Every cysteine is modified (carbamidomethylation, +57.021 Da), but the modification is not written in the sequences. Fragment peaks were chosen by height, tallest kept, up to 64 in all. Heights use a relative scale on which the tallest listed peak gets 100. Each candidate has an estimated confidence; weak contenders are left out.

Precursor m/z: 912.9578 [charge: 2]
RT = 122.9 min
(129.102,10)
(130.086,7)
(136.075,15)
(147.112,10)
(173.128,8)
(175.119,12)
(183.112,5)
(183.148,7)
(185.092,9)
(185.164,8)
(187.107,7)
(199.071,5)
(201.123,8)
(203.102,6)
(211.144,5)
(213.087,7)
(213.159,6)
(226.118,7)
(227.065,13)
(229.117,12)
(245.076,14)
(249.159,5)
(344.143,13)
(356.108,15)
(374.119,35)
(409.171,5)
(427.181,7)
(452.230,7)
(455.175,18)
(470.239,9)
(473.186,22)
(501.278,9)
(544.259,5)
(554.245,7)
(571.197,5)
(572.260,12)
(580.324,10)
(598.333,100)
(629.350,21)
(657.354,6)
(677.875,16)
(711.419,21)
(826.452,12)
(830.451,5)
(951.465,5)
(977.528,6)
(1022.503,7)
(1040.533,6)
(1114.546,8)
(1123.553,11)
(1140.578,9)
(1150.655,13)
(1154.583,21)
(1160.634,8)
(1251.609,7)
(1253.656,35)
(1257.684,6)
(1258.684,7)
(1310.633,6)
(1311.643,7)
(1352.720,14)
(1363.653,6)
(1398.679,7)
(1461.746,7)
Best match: EDEVVVNDVDLPPWAK, probability 0.99
Modifications: none
Formula: C82H125N19O28
Theoretical neutral mass: 1823.8941 Da
Explained intensity: 59%
Bond coverage: 11 of 15
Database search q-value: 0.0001
Source protein: Neurobeachin (Nbea, Q9EPN1)
Residues: 2447-2462
Neutral mass: 1823.901 Da
Stretches of unproven order: E1-D2, D8-V9, P13-A15
Fragment assignments: {"129.102": "y1-H2O", "130.086": "y1-NH3", "147.112": "y1", "183.148": "internal LP-CO", "201.123": "y2-NH3", "211.144": "internal LP", "227.065": "b2-H2O", "229.117": "internal EV", "245.076": "b2", "344.143": "internal DEV", "356.108": "b3-H2O", "374.119": "b3", "452.230": "internal PPWA", "455.175": "b4-H2O", "473.186": "b4", "501.278": "y4", "544.259": "a5", "554.245": "b5-H2O", "572.260": "b5", "598.333": "y5", "711.419": "y6", "826.452": "y7", "1040.533": "y9", "1154.583": "y10", "1253.656": "y11", "1352.720": "y12"}

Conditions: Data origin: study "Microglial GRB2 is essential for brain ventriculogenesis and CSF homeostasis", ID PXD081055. Sample origin: Mus musculus. The sample was digested using trypsin. Mass spectrometer Q Exactive Plus, fragmentation HCD.